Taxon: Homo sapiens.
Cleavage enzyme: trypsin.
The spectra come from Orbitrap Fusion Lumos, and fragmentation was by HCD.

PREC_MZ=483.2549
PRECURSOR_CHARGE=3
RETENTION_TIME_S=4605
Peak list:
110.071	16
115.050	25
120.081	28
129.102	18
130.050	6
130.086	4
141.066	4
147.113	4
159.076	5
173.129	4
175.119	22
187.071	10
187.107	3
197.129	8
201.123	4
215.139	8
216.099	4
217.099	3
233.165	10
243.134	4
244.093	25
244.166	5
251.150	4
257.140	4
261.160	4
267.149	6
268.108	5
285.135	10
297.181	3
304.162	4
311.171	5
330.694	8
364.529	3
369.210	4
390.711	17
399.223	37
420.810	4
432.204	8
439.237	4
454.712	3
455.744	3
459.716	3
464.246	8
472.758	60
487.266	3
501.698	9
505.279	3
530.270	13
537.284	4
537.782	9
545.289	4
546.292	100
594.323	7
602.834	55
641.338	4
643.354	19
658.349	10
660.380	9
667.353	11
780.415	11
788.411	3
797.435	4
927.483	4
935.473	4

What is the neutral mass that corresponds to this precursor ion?
The neutral mass is 1446.743 Da, from (m/z − 1.00728) × 3.

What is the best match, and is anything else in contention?
GGELFFHLSRER
Conf.: almost certain

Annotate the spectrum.
110.071 Imm-H, 115.050 b2, 120.081 Imm-F, 159.076 GE-CO internal, 173.129 LS-CO internal, 175.119 y1, 187.071 GE internal, 201.123 LS internal, 215.139 EL-CO internal, 216.099 a3, 233.165 LF-CO internal, 243.134 EL internal, 244.093 b3, 251.150 HL internal, 257.140 FH-CO internal, 261.160 LF internal, 285.135 FH internal, 304.162 y2, 330.694 y5^2, 390.711 y6-NH3^2, 399.223 y6^2, 432.204 FFH internal, 464.246 y7-NH3^2, 472.758 y7^2, 530.270 y4-NH3, 537.284 y8-H2O^2, 537.782 y8-NH3^2, 545.289 LFFH internal, 546.292 y8^2, 594.323 y9-NH3^2, 602.834 y9^2, 643.354 y5-NH3, 658.349 y10-H2O^2, 660.380 y5, 667.353 y10^2, 780.415 y6-NH3, 797.435 y6, 927.483 y7-NH3

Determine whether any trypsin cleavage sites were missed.
Cleavage was missed after R10, for a total of 1.

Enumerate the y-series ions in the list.
y1, y2, y5, y6, y7, y8, y9 and y10.

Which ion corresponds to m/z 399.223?
What appears at m/z 399.223 is y6^2, namely the last 6 residues (HLSRER), charge 2+.